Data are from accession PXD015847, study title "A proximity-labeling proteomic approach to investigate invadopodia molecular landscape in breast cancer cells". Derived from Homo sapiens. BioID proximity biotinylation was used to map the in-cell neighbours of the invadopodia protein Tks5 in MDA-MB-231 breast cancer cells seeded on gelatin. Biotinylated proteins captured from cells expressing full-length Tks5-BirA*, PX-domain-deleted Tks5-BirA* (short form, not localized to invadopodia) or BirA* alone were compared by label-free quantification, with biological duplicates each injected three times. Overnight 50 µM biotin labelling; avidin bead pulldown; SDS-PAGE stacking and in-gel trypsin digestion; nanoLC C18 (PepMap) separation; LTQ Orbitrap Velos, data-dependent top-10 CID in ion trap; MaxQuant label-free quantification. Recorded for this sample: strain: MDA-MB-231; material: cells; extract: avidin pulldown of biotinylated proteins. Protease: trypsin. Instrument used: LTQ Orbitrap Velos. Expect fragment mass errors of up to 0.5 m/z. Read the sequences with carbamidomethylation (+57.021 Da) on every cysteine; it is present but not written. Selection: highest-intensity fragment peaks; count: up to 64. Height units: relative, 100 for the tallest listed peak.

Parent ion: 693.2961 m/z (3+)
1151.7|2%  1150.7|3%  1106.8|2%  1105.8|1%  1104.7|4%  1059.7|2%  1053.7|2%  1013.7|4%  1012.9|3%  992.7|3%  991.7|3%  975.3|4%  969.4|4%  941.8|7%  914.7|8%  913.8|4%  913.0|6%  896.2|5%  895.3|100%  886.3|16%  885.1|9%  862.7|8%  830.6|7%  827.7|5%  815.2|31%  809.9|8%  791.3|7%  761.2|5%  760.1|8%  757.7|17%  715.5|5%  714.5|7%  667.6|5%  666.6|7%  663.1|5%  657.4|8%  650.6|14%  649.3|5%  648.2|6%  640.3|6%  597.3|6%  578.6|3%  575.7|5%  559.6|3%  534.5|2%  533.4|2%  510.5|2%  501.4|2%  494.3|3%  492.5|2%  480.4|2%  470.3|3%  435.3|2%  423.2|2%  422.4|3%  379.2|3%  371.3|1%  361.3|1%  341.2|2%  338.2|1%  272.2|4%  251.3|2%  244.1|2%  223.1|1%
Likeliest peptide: (ac)-SCCDYSLHVDISEWHK, probability 85% / something unlisted, probability 15%
Mods: acetylation on the N-terminus | Chemical formula: C89H128N24O30S2 | Calculated monoisotopic mass: 2076.8670 Da | Precursor error: -0.2 ppm | Matched intensity: 47% | Backbone bonds with an ion: 7 of 15 | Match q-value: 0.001 | Protein's organism: Homo sapiens | Observed mass: 2076.866 Da
Labelled peaks: y3 +WHK 470.3; y9 1150.7; y12^2 +YSL 757.7; y14^2 +CD 895.3; y15^3 +C 650.6; b8^2 533.4; b10^2 +VD 640.3; b6 or y13^2 815.2; y14-H2O^2 or y14-NH3^2 886.3; y9 13C 1151.7